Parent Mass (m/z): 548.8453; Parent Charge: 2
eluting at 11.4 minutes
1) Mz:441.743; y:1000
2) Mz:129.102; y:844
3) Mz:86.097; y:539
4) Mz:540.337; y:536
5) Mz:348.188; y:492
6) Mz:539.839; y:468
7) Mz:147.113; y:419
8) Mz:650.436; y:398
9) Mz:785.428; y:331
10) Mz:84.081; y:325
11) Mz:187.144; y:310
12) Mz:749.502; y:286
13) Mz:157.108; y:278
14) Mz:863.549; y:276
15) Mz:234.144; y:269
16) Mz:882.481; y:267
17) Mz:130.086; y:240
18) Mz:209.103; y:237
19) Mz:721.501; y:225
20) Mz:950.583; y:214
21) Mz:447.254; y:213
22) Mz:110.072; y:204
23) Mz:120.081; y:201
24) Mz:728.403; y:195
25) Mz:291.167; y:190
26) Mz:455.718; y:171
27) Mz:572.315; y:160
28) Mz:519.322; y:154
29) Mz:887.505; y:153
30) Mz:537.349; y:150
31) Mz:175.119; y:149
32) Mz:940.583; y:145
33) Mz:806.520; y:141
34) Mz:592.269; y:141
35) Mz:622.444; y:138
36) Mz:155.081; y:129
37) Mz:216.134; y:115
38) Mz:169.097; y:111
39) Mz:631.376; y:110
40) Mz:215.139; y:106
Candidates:
1. RPLVAIVGGSK	confident
Modified residues: none
Calculated mass: 1095.6764 Da
Precursor error: -0.3 ppm
Order taken from the database: P2-V4
What each peak is:
y(1)	147.113
y(2)	234.144
y(3)	291.167
y(4)	348.188
y(5)	447.254
y(7)	631.376
y(10)	940.583
b(5)	537.349
b(6)	650.436
b(7)	749.502
b(8)	806.520
b(9)	863.549
b(10)	950.583
y(1)-H2O	129.102
y(1)-NH3	130.086
y(2)-H2O	216.134
a(6)	622.444
parent-H2O++	539.839
parent-NH3++	540.337
Imm-K-NH3	84.081
Imm-L/I	86.097

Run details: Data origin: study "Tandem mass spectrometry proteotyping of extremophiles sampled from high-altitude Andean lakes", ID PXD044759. Experimental condition: organism: unclassified Chromatiaceae bacterium; strain: isolate SS13; material: cells. Enzyme: trypsin. Spectra from Q Exactive HF.